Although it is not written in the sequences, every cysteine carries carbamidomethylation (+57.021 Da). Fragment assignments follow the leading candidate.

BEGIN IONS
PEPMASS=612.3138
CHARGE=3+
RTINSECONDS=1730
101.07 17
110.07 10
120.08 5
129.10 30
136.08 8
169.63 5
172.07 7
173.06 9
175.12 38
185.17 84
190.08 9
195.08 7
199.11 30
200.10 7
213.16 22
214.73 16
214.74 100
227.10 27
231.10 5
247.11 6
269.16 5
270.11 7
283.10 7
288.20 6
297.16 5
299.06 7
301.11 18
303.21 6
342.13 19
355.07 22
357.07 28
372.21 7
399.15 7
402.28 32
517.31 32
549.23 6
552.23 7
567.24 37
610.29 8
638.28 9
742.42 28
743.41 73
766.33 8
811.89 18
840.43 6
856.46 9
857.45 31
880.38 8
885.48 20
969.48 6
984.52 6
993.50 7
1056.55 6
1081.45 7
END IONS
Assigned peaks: y(1) +R at 175.12, y(2) +K at 303.21, y(3) +V at 402.28, y(4) +N[+0.9840] at 517.31, y(6) +PE at 743.41, y(6)^2 at 372.21, y(7) +N at 857.45, y(9) +AQ at 1056.55, y(15)^2 at 811.89, b(2) +VI at 213.16, y(7)-NH3 at 840.43, a(2) at 185.17, int(DGP) at 270.11, int(GPAA) at 297.16, int(PED) at 342.13, int(PEDG) at 399.15, int(PEDGPA) at 567.24, Imm-Q at 101.07
Call: VIPEDGPAAQNPEN[+0.9840]VKR (confidence 0.99)
Error: -1.4 ppm
Share of listed intensity explained: 47%
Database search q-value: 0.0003
Protein: 2-oxoglutarate dehydrogenase complex component E1 (OGDH, Q02218)
Taxon: Homo sapiens
Order taken from the database: V1-I2, P3-A8, A9-Q10, P12-E13

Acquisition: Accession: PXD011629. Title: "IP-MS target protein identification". Sample conditions: material: SDS-PAGE gel band of immunoprecipitate; treatment: immunoprecipitation with monoclonal antibody; extract: antibody pull-down, in-gel digest. Digestion protease: trypsin. Acquired with HCD fragmentation.